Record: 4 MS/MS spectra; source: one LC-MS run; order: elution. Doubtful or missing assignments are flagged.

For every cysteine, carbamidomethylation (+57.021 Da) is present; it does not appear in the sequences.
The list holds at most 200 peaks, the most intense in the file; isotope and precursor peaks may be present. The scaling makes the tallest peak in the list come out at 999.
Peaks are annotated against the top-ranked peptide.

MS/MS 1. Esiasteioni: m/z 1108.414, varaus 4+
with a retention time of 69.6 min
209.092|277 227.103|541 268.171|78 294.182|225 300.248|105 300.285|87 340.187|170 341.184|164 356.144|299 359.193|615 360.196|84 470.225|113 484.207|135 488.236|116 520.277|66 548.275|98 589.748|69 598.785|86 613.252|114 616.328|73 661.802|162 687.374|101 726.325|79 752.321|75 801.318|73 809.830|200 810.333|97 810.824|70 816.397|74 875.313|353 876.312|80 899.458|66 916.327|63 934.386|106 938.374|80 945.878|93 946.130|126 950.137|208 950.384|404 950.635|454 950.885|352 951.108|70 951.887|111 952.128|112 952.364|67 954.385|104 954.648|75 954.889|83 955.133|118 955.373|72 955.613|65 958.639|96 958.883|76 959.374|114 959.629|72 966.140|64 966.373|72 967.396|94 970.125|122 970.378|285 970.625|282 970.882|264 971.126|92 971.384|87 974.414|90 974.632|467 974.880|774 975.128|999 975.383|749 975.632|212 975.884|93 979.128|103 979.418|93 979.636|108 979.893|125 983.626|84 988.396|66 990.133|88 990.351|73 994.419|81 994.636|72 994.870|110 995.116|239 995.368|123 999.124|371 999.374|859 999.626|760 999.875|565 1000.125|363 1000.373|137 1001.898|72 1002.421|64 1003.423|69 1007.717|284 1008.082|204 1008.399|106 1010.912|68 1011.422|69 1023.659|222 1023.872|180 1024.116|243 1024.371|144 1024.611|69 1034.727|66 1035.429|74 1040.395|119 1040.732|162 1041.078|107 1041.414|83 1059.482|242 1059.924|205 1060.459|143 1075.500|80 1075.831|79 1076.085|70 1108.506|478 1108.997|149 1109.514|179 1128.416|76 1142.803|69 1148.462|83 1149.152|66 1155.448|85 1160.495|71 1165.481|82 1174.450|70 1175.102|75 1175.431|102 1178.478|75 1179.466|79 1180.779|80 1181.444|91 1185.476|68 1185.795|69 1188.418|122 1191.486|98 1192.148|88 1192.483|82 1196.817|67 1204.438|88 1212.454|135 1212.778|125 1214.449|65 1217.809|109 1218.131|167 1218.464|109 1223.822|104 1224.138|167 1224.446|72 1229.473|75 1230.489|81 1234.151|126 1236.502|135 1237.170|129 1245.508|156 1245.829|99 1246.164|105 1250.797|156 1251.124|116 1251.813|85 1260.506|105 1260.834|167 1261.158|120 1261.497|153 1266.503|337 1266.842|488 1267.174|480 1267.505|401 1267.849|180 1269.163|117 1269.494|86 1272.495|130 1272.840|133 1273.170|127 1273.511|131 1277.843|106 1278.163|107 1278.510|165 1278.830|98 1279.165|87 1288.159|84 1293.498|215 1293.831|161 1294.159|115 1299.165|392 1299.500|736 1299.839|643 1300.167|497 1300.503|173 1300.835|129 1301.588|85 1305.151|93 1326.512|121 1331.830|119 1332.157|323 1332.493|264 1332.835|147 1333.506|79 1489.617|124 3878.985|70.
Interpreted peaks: 209.092 -> b2-H2O; 227.103 -> b2; 340.187 -> b3; 341.184 -> y3-H2O; 359.193 -> y3; 360.196 -> y3 isotope; 470.225 -> y4-H2O; 488.236 -> y4; 548.275 -> b5-H2O; 598.785 -> y10++; 616.328 -> y5; 661.802 -> y12-H3PO4++; 687.374 -> y6; 726.325 -> y13-H3PO4++; 809.830 -> y14-H3PO4++; 810.333 -> y14-H3PO4++ isotope; 816.397 -> y7; 916.327 -> y15++; 979.418 -> b16++; 1059.482 -> y9; 1188.418 -> y20-H3PO4++; 1332.157 -> y32+++; 1332.493 -> y32+++ isotope; 1332.835 -> y32+++ 2nd isotope
Putative peptide: EPIPEEQEM[Oxidation]DFRPVDEGEECS[Phospho]DS[Phospho]EGS[Phospho]HNEEAKEPDK - leaning

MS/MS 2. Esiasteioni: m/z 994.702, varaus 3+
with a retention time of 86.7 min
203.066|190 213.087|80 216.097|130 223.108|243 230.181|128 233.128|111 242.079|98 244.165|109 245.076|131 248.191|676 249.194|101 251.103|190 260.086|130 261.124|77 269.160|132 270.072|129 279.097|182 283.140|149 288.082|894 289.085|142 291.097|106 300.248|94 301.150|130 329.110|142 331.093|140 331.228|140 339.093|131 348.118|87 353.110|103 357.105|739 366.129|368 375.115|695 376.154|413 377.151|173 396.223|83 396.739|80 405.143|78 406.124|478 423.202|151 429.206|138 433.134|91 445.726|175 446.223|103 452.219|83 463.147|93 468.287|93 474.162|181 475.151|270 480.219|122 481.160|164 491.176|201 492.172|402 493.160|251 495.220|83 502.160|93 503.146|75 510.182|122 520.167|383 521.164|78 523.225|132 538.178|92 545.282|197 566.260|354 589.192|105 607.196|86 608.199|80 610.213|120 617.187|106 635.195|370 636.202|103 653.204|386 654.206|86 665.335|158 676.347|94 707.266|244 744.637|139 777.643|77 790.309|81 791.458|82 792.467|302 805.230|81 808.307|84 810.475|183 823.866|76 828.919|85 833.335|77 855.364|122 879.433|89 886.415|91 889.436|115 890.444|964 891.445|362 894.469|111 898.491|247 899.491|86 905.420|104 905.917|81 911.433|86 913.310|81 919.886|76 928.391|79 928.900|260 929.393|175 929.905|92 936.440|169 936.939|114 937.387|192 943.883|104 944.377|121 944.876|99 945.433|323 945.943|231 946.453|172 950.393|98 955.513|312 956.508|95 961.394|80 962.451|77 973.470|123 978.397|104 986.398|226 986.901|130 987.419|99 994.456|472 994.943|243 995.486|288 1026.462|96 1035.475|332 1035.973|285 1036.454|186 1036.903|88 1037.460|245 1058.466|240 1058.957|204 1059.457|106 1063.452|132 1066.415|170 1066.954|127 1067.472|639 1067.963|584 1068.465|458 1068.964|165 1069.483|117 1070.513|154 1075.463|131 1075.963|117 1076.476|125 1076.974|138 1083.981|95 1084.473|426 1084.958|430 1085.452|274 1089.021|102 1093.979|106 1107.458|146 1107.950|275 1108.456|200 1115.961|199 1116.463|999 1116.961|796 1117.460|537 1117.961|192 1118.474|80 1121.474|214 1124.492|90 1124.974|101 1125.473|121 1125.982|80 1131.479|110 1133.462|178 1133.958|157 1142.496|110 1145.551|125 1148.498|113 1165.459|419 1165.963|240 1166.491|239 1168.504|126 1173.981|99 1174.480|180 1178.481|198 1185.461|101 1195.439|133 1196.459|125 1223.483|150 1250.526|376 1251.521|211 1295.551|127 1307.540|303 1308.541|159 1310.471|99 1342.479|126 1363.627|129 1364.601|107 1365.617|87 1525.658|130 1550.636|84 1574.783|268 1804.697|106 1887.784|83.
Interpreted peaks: 230.181 -> y2-H2O; 248.191 -> y2; 249.194 -> y2 isotope; 260.086 -> a3; 270.072 -> b3-H2O; 288.082 -> b3; 289.085 -> b3 isotope; 331.228 -> y3-H3PO4; 348.118 -> DSY-H2O internal; 357.105 -> b4-H2O; 366.129 -> DSY internal; 375.115 -> b4; 376.154 -> YDP internal; 396.739 -> y7-H3PO4++; 429.206 -> y3; 445.726 -> y7++; 446.223 -> y7++ isotope; 468.287 -> y4-H3PO4; 481.160 -> DSYD internal; 491.176 -> DPYD internal; 510.182 -> a5; 520.167 -> b5-H2O; 538.178 -> b5; 566.260 -> y4; 635.195 -> b6-H2O; 636.202 -> b6-H2O isotope; 653.204 -> b6; 654.206 -> b6 isotope; 665.335 -> y5; 792.467 -> y7-H3PO4; 855.364 -> y14-H3PO4++; 890.444 -> y7; 891.445 -> y7 isotope; 913.310 -> b8; 928.900 -> y15-H3PO4++; 986.398 -> y16-H3PO4++; 986.901 -> y16-H3PO4++ isotope; 1116.463 -> y18-H3PO4++; 1116.961 -> y18-H3PO4++ isotope; 1117.460 -> y18-H3PO4++ 2nd isotope; 1117.961 -> y18-H3PO4++ 3rd isotope; 1148.498 -> y9-H2O; 1165.459 -> y18++; 1165.963 -> y18++ isotope; 1173.981 -> y19-H3PO4++; 1174.480 -> y19-H3PO4++ isotope; 1295.551 -> y10; 1525.658 -> y12
Putative peptide: DGDSYDPYDFS[Phospho]DTEEEM[Oxidation]PQVHT[Phospho]PK[Label:2H(4)] - fairly confident; DGDSYDPYDFSDT[Phospho]EEEM[Oxidation]PQVHT[Phospho]PK[Label:2H(4)] - doubtful
Too few site-determining ions to place the modification firmly.
Modified residues: phosphorylation on S11, oxidation on M17, phosphorylation on T22 and a SILAC label on K24
Formula: C120H166[2H]4N28O55P2S
Share of listed intensity explained: 37%

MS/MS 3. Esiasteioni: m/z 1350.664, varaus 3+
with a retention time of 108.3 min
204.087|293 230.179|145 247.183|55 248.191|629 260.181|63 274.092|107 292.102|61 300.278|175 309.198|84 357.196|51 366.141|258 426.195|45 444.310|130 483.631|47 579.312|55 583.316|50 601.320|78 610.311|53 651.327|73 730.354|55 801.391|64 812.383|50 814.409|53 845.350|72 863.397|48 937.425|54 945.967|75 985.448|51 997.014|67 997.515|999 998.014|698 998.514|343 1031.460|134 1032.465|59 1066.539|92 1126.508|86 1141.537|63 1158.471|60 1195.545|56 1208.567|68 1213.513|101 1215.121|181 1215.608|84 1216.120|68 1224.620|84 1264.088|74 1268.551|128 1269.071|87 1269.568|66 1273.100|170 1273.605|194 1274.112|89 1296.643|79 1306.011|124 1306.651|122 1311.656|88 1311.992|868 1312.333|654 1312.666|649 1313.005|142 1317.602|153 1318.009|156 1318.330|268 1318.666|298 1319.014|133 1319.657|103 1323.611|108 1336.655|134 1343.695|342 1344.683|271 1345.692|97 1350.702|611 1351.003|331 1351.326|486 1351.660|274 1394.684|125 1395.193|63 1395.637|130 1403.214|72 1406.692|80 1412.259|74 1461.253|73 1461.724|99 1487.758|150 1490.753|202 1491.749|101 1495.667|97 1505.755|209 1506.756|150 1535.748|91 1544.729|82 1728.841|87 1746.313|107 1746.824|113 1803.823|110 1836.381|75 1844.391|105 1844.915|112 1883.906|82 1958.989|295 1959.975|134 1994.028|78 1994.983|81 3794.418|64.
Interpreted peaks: 230.179 -> y2-H2O; 248.191 -> y2; 444.310 -> y4; 583.316 -> b6-H2O; 601.320 -> b6; 651.327 -> b13-H2O++; 730.354 -> b7; 801.391 -> b8; 814.409 -> y14++; 997.515 -> y18++; 998.014 -> y18++ isotope; 998.514 -> y18++ 2nd isotope; 1031.460 -> b10; 1032.465 -> b10 isotope; 1264.088 -> y23-H2O++; 1273.100 -> y23++; 1273.605 -> y23++ isotope; 1274.112 -> y23++ 2nd isotope; 1318.009 -> precursor-H3PO4+++; 1343.695 -> y12; 1394.684 -> y26++; 1395.193 -> y26++ isotope; 1406.692 -> b14; 1461.253 -> y28-H3PO4++; 1487.758 -> b15-H2O; 1490.753 -> y13; 1491.749 -> y13 isotope; 1505.755 -> b15; 1506.756 -> b15 isotope; 1728.841 -> y15; 1803.823 -> b34++; 1958.989 -> b20-H3PO4; 1994.028 -> y18
Putative peptide: SVVSDLEADDVK[Label:2H(4)]GSVPLSSS[Phospho]PPATHFPDETEITNPVPK[Label:2H(4)] - tentative; SVVSDLEADDVK[Label:2H(4)]GSVPLS[Phospho]SSPPATHFPDETEITNPVPK[Label:2H(4)] - doubtful; SVVSDLEADDVK[Label:2H(4)]GSVPLSS[Phospho]SPPATHFPDETEITNPVPK[Label:2H(4)] - doubtful
Too few site-determining ions to place the modification firmly.

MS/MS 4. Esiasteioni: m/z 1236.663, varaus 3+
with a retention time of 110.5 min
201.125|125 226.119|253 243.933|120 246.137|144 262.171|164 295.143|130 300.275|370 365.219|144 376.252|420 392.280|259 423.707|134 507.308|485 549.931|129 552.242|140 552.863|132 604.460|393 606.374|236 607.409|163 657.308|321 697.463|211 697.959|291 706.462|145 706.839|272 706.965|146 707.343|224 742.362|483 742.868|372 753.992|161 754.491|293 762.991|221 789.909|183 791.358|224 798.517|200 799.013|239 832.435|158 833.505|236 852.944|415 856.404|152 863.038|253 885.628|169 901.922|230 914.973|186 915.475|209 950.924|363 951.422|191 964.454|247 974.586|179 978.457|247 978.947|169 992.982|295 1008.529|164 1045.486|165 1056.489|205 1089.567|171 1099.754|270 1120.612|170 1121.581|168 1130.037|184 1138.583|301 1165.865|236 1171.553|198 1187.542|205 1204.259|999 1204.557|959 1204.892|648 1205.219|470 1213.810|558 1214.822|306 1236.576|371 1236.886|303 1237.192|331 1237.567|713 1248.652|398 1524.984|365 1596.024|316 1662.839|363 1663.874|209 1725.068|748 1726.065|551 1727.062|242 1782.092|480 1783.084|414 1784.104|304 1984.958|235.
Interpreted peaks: 262.171 -> y2-NH3; 392.280 -> y3; 507.308 -> y4; 604.460 -> b5; 606.374 -> y5; 607.409 -> b11++; 697.463 -> b13-H2O++; 697.959 -> b13-H2O++ isotope; 706.462 -> b13++; 706.965 -> b13++ isotope; 753.992 -> b14-H2O++; 754.491 -> b14-NH3++; 762.991 -> b14++; 798.517 -> b15++; 799.013 -> b15++ isotope; 833.505 -> y7; 863.038 -> b16++; 885.628 -> b8; 914.973 -> y18-H3PO4++; 915.475 -> y18-H3PO4++ isotope; 974.586 -> b19-H3PO4++; 1099.754 -> b10; 1120.612 -> y10; 1138.583 -> y33+++; 1213.810 -> b11; 1214.822 -> b11 isotope; 1524.984 -> b14; 1596.024 -> b15; 1662.839 -> y16; 1725.068 -> b16; 1726.065 -> b16 isotope; 1727.062 -> b16 2nd isotope; 1782.092 -> b17; 1783.084 -> b17 isotope
Putative peptide: R[Label:13C(6)]K[Label:2H(4)]PVLPALTINPTIAEGPS[Phospho]PTSEGASEANLVDLQK[Label:2H(4)] - fairly confident
Modified residues: a heavy SILAC label on R1, a SILAC label on K2, phosphorylation on S19 and a SILAC label on K35
Formula: C152[13C]6H258[2H]8N43O56P
Share of listed intensity explained: 41%

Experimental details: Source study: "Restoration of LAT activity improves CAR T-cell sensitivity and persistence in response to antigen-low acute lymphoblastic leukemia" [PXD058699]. organism=Homo sapiens. Sample conditions: strain: Jurkat (CD22BBz CAR clone) co-incubated with NALM6; material: cells; time: 15 min co-incubation; extract: phosphopeptides (TiO2 and Fe-NTA enrichment); fraction: high pH fraction 5. Peptides were generated by digestion with trypsin. Setup: Q Exactive HF-X, HCD.